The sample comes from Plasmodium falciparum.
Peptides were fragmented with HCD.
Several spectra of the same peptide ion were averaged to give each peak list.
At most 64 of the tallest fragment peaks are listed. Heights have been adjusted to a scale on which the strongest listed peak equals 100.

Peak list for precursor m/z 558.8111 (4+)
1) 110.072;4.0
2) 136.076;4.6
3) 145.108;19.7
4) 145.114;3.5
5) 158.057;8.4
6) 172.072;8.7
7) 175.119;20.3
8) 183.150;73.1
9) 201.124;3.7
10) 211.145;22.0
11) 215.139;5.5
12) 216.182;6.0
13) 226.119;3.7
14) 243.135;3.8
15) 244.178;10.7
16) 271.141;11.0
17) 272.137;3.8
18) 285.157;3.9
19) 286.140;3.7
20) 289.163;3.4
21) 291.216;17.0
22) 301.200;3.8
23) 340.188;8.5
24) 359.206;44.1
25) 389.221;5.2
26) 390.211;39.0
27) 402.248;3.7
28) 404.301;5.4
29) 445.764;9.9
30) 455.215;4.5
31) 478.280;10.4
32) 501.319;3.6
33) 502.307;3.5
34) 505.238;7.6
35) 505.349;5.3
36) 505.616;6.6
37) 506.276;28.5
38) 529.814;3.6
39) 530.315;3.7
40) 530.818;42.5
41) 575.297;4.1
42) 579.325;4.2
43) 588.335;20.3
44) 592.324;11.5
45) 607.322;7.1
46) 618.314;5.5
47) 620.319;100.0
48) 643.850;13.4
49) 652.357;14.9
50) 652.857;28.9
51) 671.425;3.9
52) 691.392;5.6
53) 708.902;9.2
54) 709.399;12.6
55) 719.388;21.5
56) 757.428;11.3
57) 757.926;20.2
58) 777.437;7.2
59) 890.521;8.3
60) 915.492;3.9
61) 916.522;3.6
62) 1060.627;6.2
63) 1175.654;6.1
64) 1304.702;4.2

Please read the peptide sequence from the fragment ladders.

Taking the precursor at m/z 558.8111 with its charge of 4+, we get a neutral mass of 2231.215 Da.

y series | from C-terminus | start H2O + H+ (19.018):
y1 175.119: +156.101 = R
y2 289.163: +114.044 = N
y3 390.211: +101.048 = T
y4 505.238: +115.027 = D
y5 777.437: +272.199 = K(+144.10)
y6 890.521: +113.084 = L/I
y8 1060.627: +170.106 = a gap, perhaps A + V, or G + L/I
Beyond the last y ion, up to the whole peptide (MH+): 1171.60 = an unread stretch

Take a proton (1.007) as the start and read the b series from the N-terminus:
b1 244.178: +243.171 = V with the terminal +144.10
b2 359.206: +115.028 = D
b3 506.276: +147.070 = F
b4 620.319: +114.043 = N
b5 719.388: +99.069 = V

From b 719.388, y 1060.627 and the neutral mass: 453.21 = an unread stretch

Sequence with mass gaps: [iTRAQ4plex]-VDFNV[gap 453.21][gap 170.106]LK[iTRAQ4plex]DTNR. Any L could be I.

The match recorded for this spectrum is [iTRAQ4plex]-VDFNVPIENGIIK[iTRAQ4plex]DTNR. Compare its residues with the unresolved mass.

453.21 = PIEN (calculated 453.222)
170.106 = GI (calculated 170.106)
The peptide's calculated mass is 2231.215 Da.

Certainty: 99%
Fragment annotation:
  145.108 cleaved tag
  172.072 internal-NG
  175.119 y1+
  183.150 internal-PI-CO
  211.145 internal-PI
  215.139 internal-IE-CO
  216.182 a1+
  243.135 internal-IE
  244.178 b1+
  272.137 y2-NH3+
  285.157 internal-NGI
  289.163 y2+
  340.188 internal-PIE
  359.206 b2+
  389.221 y5++
  390.211 y3+
  445.764 y6++
  478.280 a3+
  501.319 internal-IK[iTRAQ4plex]D
  502.307 y7++
  505.238 y4+
  506.276 b3+
  530.818 y8++
  579.325 y9-NH3++
  592.324 a4+
  620.319 b4+
  643.850 y10-NH3++
  652.357 y10++
  691.392 a5+
  708.902 y11++
  709.399 y11++ isotope
  719.388 b5+
  757.428 y12++
  757.926 y12++ isotope
  777.437 y5+
  890.521 y6+
  1060.627 y8+